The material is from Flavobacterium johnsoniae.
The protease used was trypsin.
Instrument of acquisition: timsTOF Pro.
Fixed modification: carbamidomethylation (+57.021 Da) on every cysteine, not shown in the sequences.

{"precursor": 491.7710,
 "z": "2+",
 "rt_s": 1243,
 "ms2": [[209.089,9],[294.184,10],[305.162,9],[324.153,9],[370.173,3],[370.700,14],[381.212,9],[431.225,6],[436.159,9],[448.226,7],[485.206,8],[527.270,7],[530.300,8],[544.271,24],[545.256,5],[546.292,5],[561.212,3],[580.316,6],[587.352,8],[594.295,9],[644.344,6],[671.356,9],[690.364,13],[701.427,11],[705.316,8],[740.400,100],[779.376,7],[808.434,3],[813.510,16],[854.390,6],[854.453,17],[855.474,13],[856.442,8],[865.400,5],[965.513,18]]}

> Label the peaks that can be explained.
m/z 294.184: y2
m/z 381.212: y3
m/z 544.271: y4
m/z 740.400: y6
m/z 370.700: y6 2+
m/z 854.453: y7
m/z 671.356: b6-H2O
m/z 594.295: PVYSF internal

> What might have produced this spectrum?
{"KNPVYSFK": "very strong"}

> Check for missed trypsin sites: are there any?
Uncut after K1; total 1.

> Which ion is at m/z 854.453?
The ion y7 gives the peak at m/z 854.453; it corresponds to the last 7 residues (NPVYSFK), charge 1+.

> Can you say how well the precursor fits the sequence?
Using the theoretical m/z of 491.7715, one obtains an error of -0.9 ppm.